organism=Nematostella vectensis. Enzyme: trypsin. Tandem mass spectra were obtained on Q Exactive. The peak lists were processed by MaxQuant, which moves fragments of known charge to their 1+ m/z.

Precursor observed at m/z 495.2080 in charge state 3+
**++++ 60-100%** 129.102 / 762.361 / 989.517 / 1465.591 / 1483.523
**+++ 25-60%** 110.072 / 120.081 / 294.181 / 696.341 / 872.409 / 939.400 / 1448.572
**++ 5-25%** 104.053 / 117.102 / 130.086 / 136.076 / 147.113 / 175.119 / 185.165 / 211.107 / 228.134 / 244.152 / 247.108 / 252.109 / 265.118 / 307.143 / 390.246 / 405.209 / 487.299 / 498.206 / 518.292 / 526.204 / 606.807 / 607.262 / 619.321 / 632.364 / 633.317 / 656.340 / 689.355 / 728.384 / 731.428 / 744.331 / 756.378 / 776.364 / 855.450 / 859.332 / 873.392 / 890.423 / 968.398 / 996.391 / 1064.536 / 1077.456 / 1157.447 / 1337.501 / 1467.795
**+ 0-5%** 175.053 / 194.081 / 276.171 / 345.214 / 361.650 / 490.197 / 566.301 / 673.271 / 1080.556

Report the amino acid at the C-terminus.
Lysine, written K.

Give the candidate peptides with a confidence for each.
EYNHFADHYC[Carbamidomethyl]K [0.99]

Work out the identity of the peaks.
147.113,y1
307.143,y2
607.262,y4
361.650,y5 2+
1077.456,y8
1337.501,b10
129.102,y1-H2O
130.086,y1-NH3
526.204,b4-H2O
673.271,b5-H2O
859.332,b7-H2O
996.391,b8-H2O
265.118,a2
110.072,H immonium
120.081,F immonium
136.076,Y immonium